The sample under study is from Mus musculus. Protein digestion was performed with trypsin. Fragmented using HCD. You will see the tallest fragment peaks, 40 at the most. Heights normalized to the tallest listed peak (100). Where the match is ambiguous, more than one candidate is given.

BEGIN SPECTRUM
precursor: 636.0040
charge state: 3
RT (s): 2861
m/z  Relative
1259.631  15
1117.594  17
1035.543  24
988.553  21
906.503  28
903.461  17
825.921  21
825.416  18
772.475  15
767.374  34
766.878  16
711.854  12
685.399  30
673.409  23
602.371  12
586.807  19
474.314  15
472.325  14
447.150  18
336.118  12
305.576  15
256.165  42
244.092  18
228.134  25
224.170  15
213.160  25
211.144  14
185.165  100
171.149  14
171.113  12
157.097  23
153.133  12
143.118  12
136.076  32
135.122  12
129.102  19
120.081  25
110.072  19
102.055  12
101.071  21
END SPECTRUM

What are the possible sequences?
LVQDYGLESEVAQHLAK(+6)
P(correct): 99%

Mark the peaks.
y1 = 153.13, y2 = 224.17, y4 = 474.31, y5 = 602.37, y6 = 673.41, y7 = 772.48, y9 = 988.55, y10 = 1117.59, b2 = 213.16, y1-H2O = 135.12, a2 = 185.17, DYG internal = 336.12, Imm-Q = 101.07, Imm-E = 102.06, Imm-H = 110.07, Imm-Y = 136.08

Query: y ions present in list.
y1, y2, y4, y5, y6, y7, y9 and y10.